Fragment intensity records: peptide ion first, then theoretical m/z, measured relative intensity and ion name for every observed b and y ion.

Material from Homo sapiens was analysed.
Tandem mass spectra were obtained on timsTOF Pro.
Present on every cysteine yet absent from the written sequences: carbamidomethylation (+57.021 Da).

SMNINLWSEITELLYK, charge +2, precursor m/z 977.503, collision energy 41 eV
310.18	42 = y2
333.12	58 = b3
423.26	46 = y3
446.21	39 = b4
536.34	32 = y4
560.25	100 = b5
665.39	38 = y5
673.33	53 = b6
766.43	38 = y6
859.41	30 = b7
879.52	29 = y7
946.45	10 = b8
1008.56	14 = y8
1075.49	21 = b9
1095.59	32 = y9
1188.57	30 = b10
1281.67	67 = y10
1289.62	23 = b11
1394.76	22 = y11
1508.80	22 = y12

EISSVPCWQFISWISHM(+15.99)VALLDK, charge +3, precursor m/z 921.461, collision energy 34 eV
243.13	81 = b2
330.17	46 = b3
417.20	82 = b4
516.27	100 = b5
658.41	60 = y6
838.45	68 = y14^2+
1124.06	54 = y18^2+
1260.62	89 = y21^2+
1308.63	99 = b22^2+

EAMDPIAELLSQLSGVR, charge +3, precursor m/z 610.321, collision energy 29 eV
331.21	70 = y3
418.24	69 = y4
447.15	100 = b4
531.32	44 = y5
544.21	79 = b5
657.29	56 = b6
659.38	28 = y6
728.33	69 = b7
746.42	10 = y7
857.37	28 = b8
859.50	41 = y8
970.46	7 = b9

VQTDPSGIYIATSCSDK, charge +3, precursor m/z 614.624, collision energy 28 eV
228.13	100 = b2
349.17	63 = y3
798.40	23 = b8
807.87	63 = y15^2+
871.90	63 = y16^2+

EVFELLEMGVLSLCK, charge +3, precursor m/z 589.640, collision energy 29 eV
376.19	94 = b3
420.23	76 = y3
507.26	57 = y4
620.34	98 = y5
776.43	100 = y7
860.44	86 = b7
907.47	35 = y8

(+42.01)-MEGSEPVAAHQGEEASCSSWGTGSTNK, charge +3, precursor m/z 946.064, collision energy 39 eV
303.10	100 = b2
360.12	6 = b3
447.15	46 = b4
449.24	87 = y4
506.26	33 = y5
576.20	34 = b5
592.75	37 = y11^2+
607.30	71 = y6
664.33	29 = y7
736.31	55 = y14^2+
829.34	60 = y16^2+
850.41	61 = y8
937.44	86 = y9
997.42	76 = y19^2+
1024.47	50 = y10
1131.00	60 = y22^2+